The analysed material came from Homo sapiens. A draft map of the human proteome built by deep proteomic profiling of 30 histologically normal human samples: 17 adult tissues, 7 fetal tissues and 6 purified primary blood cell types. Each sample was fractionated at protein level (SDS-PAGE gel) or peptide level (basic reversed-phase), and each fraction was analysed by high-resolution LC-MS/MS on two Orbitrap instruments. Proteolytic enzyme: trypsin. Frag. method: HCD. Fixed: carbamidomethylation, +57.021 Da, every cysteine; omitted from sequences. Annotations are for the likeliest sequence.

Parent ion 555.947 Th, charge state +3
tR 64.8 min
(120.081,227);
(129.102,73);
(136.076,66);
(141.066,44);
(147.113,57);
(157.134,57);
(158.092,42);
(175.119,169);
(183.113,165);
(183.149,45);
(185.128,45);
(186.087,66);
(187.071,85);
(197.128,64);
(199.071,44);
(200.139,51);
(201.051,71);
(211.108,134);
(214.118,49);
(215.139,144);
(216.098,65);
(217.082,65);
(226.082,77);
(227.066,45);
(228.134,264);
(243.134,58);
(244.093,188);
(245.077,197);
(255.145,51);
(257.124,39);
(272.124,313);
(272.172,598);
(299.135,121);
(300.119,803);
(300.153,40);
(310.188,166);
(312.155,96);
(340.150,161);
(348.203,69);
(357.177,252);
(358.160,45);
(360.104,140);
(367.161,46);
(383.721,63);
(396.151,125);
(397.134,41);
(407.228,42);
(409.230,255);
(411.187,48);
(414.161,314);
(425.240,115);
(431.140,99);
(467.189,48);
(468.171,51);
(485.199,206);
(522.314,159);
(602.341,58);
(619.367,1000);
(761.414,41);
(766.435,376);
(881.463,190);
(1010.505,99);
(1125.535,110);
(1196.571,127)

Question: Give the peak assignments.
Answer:
imm F: 120.081
int LA-CO: 157.134
y1-NH3: 158.092
y1: 175.119
int LA: 185.128
int AD: 187.071
a2: 200.139
b2-NH3: 211.108
int EL-CO: 215.139
int NE-CO: 216.098
int DQ[Deamidated]-CO: 217.082
int NE-H2O: 226.082
b2: 228.134
int EL: 243.134
int NE: 244.093
int DQ[Deamidated]: 245.077
y2-NH3: 255.145
y2: 272.172
int LAD: 300.153
y5++: 310.188
b3-NH3: 340.150
int PLH: 348.203
b3: 357.177
int DQ[Deamidated]D: 360.104
y6++: 383.721
y3: 409.230
int ADQ[Deamidated]D: 431.140
y4: 522.314
y5-NH3: 602.341
y5: 619.367
y6: 766.435
y7: 881.463
y8: 1010.505
y9: 1125.535
y10: 1196.571

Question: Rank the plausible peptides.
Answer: LNELADQ[Deamidated]DFPLHPR
Estimated probability: 99%

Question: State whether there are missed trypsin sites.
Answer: No site was missed.